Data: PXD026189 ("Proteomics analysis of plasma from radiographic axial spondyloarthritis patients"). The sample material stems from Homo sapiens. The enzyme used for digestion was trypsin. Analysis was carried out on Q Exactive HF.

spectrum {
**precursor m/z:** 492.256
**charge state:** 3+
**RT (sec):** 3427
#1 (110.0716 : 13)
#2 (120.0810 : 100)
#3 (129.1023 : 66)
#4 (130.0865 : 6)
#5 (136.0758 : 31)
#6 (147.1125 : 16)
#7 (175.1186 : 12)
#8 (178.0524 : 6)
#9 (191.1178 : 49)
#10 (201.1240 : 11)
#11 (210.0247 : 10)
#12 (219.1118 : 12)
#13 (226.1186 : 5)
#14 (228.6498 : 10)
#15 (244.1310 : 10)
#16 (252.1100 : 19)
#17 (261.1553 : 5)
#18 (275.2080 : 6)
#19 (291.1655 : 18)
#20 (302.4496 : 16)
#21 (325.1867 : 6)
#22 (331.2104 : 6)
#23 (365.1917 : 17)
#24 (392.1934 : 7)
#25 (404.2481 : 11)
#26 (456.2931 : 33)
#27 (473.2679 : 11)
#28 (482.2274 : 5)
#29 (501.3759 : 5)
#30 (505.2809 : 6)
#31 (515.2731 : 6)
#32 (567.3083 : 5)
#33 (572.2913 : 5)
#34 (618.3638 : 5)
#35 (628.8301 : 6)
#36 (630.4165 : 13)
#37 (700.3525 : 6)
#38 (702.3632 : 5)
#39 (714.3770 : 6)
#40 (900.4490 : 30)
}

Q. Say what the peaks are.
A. imm F (120.0810) | y1-H2O (129.1023) | y1-NH3 (130.0865) | imm Y (136.0758) | y1 (147.1125) | a2 (191.1178) | b2 (219.1118) | internal DK (244.1310) | y3 (291.1655) | y4 (404.2481) | y5 (567.3083) | y10++ (572.2913) | y11++ (628.8301) | y12++ (702.3632) | y6 (714.3770) | y8 (900.4490)

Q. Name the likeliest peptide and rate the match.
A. AFLDKGEFYIGSK (confidence 99%)

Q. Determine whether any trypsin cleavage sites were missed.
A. 1, namely after K5.